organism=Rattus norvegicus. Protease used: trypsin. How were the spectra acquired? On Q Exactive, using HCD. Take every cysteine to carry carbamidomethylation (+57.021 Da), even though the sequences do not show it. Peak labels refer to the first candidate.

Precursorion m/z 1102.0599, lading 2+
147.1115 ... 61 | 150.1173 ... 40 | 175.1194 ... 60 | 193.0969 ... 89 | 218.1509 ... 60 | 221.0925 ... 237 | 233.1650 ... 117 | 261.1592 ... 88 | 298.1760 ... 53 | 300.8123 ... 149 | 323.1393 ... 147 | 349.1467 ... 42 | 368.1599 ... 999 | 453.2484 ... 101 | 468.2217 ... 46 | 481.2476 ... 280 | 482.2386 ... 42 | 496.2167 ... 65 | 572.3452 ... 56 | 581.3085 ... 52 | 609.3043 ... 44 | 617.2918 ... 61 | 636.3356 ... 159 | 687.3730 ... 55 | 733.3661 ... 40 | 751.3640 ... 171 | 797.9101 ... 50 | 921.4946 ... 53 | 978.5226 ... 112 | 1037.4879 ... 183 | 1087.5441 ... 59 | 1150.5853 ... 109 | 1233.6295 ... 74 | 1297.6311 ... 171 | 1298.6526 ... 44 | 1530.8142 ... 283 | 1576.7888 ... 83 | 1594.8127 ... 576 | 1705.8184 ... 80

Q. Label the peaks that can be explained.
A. [(368.16, "b(3)+"), (1594.81, "y(15)+"), (1530.81, "y(15)-CH4SO+"), (481.25, "b(4)+"), (221.09, "b(2)+"), (751.36, "y(7)+"), (1297.63, "y(12)+"), (636.34, "y(6)+"), (233.17, "int. FI-CO"), (978.52, "y(9)+"), (1150.59, "y(11)+"), (453.25, "a(4)+"), (193.10, "a(2)+"), (261.16, "int. FI"), (1576.79, "y(15)-H2O+"), (1705.82, "y(16)-NH3+"), (617.29, "int. PTVFGD"), (147.11, "y(1)+"), (218.15, "y(2)+"), (298.18, "int. PTV"), (581.31, "a(5)+"), (797.91, "y(15)++"), (609.30, "b(5)+"), (733.37, "y(7)-H2O+")]

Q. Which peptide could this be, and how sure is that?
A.
#1 GYFIQPTVFGDVKDGM[+15.9949]TIAK | 0.99

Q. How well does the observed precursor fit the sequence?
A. The calculated value is m/z 1102.0588, and the resulting error is +1.0 ppm.

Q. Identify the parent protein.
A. Aldehyde dehydrogenase, mitochondrial (Aldh2, P11884), residues 397 to 416.